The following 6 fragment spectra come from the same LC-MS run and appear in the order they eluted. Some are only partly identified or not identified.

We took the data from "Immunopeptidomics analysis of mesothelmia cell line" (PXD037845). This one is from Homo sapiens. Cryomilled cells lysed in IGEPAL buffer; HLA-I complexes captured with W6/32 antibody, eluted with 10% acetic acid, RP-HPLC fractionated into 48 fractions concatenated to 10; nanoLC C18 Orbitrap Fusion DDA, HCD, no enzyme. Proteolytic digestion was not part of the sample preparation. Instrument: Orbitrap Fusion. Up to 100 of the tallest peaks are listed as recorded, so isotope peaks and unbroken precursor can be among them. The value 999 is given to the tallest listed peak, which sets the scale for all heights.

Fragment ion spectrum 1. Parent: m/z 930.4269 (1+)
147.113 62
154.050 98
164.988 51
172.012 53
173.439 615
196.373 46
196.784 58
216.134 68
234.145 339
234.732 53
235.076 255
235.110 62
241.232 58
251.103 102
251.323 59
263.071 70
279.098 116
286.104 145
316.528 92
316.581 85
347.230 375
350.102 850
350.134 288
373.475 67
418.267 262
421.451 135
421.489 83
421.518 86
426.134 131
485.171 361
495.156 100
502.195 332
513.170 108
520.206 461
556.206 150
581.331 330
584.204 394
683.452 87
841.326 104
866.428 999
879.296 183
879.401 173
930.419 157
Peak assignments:
* 147.113 = y1 +K
* 234.145 = y2 +S
* 347.230 = y3 +I
* 418.267 = y4 +A
* 581.331 = y5 +Y
* 235.076 = b2 +SM[Oxidation]
* 350.102 = b3 +D
* 513.170 = b4 +Y
* 584.204 = b5 +A
* 216.134 = y2-H2O
* 286.104 = b3-CH4SO
* 495.156 = b4-H2O
* 520.206 = b5-CH4SO
* 485.171 = a4
* 556.206 = a5
* 866.428 = precursor-CH4SO
* 350.134 = int. DYA
* 426.134 = int. M[Oxidation]DY
Possible peptides: {"SM[Oxidation]DYAISK": 0.98}

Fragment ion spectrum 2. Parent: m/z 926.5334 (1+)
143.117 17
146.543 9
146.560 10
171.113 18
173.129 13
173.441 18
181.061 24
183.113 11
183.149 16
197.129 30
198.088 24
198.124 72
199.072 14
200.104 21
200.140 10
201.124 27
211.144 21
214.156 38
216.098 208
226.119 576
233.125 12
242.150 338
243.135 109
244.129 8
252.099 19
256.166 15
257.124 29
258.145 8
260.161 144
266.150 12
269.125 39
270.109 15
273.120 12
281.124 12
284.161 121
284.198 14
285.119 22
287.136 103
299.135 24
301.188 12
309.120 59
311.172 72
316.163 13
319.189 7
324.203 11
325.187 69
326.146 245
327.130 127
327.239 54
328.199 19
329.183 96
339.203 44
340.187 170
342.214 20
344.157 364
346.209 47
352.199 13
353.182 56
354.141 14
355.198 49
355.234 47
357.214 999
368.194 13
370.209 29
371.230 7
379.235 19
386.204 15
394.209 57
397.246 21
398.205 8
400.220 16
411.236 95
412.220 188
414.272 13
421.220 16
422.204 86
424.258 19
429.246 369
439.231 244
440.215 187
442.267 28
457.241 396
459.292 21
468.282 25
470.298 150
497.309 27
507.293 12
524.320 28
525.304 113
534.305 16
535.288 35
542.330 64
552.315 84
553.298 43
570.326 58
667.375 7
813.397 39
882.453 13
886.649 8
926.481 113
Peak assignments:
* 260.161 = y2 +QL
* 357.214 = y3 +P
* 470.298 = y4 +I
* 216.098 = b2 +SQ
* 287.136 = b3 +A
* 344.157 = b4 +G
* 457.241 = b5 +I
* 570.326 = b6 +I
* 667.375 = b7 +P
* 242.150 = y2-H2O
* 339.203 = y3-H2O
* 326.146 = b4-H2O
* 327.130 = b4-NH3
* 439.231 = b5-H2O
* 440.215 = b5-NH3
* 552.315 = b6-H2O
* 553.298 = b6-NH3
* 316.163 = a4
* 429.246 = a5
* 542.330 = a6
* 143.117 = int. GI-CO
* 171.113 = int. GI
* 183.149 = int. IP-CO
* 198.124 = int. PQ-CO
* 200.104 = int. QA
* 211.144 = int. IP
* 226.119 = int. PQ
* 257.124 = int. QAG
* 284.198 = int. GII
* 355.234 = int. AGII
* 370.209 = int. QAGI
Possible peptides: {"SQAGIIPQL": 0.98}

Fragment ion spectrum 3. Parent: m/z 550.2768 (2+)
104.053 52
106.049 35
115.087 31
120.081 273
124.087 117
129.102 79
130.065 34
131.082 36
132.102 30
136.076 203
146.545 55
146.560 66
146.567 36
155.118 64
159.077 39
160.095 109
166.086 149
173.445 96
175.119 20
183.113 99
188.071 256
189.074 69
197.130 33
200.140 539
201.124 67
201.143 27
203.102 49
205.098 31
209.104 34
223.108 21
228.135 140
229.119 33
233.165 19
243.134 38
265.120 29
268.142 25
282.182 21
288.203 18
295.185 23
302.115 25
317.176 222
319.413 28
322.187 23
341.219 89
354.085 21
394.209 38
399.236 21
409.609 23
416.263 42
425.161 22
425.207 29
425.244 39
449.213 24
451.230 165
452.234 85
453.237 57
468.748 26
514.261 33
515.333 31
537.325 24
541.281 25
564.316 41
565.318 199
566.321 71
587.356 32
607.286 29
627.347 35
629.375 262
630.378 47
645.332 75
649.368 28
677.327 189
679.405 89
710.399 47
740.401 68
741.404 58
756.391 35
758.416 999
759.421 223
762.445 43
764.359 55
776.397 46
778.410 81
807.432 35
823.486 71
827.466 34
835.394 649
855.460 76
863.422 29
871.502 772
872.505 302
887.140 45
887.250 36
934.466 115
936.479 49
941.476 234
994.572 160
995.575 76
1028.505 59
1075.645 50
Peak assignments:
* 166.086 = y1 +F
* 649.368 = y5
* 778.410 = y6 +E
* 941.476 = y7 +Y
* 1028.505 = y8 +S
* 159.077 = b2 +AS
* 607.286 = b5 +YER
* 835.394 = b7 +LD
* 934.466 = b8 +V
* 131.082 = a2
* 399.236 = int. ERL
* 449.213 = int. YER
* 514.261 = int. ERLD
* 120.081 = imm(F)
* 136.076 = imm(Y)
Possible peptides: {"ASYERLDVF": 0.99}

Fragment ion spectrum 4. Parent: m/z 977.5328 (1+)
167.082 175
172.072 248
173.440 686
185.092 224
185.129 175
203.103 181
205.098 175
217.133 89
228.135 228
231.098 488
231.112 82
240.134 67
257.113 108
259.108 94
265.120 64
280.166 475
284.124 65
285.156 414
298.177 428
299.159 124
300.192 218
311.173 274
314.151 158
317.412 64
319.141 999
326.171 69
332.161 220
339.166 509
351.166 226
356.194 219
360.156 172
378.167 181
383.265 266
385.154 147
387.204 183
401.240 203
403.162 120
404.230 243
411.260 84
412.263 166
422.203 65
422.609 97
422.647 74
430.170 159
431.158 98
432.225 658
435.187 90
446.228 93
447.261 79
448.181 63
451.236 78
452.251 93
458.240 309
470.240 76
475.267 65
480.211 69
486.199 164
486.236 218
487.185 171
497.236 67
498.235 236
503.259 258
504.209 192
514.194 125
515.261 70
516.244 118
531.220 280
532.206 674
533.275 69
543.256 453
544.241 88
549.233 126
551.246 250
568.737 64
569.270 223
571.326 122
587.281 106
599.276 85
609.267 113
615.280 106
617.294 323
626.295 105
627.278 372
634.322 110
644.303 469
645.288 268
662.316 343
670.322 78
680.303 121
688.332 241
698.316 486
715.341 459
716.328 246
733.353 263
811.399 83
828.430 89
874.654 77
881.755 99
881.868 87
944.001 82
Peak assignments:
* 231.098 = b2 +TE
* 378.167 = b3 +F
* 435.187 = b4 +G
* 549.233 = b5 +N
* 662.316 = b6 +L
* 733.353 = b7 +A
* 531.220 = b5-H2O
* 532.206 = b5-NH3
* 644.303 = b6-H2O
* 645.288 = b6-NH3
* 715.341 = b7-H2O
* 716.328 = b7-NH3
* 828.430 = b8-H2O
* 203.103 = a2
* 634.322 = a6
* 285.156 = int. GNL
* 319.141 = int. FGN
* 356.194 = int. GNLA
* 432.225 = int. FGNL
* 448.181 = int. EFGN
Possible peptides: {"TEFGNLALI": 0.90}

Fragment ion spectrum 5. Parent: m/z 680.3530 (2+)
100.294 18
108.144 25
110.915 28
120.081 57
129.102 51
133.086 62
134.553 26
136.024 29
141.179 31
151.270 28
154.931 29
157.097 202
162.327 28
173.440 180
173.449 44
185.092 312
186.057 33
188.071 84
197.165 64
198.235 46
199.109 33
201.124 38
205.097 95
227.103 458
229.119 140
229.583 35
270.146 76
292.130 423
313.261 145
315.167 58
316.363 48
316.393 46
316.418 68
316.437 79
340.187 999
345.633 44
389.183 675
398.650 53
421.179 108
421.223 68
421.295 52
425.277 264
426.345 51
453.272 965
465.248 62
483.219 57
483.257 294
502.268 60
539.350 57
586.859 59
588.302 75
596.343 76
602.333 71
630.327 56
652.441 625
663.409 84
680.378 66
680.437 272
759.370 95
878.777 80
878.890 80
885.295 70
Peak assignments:
* 205.097 = y1 +W
* 292.130 = y2 +S
* 389.183 = y3 +P
* 502.268 = y4 +I
* 229.119 = b2 +VE
* 759.370 = b8
* 201.124 = a2
* 120.081 = imm(F)
Possible peptides: {"VEFPATGGVIPSW": 0.95}

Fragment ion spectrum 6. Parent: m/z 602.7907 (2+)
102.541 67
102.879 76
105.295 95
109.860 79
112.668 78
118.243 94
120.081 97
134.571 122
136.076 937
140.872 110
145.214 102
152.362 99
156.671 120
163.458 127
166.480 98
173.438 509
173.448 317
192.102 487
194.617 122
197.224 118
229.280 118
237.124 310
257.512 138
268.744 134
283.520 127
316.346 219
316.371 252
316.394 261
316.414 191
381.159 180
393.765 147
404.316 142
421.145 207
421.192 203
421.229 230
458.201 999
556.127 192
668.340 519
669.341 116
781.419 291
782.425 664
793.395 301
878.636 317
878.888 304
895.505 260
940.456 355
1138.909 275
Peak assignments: no assignments
Possible peptides: no reliable match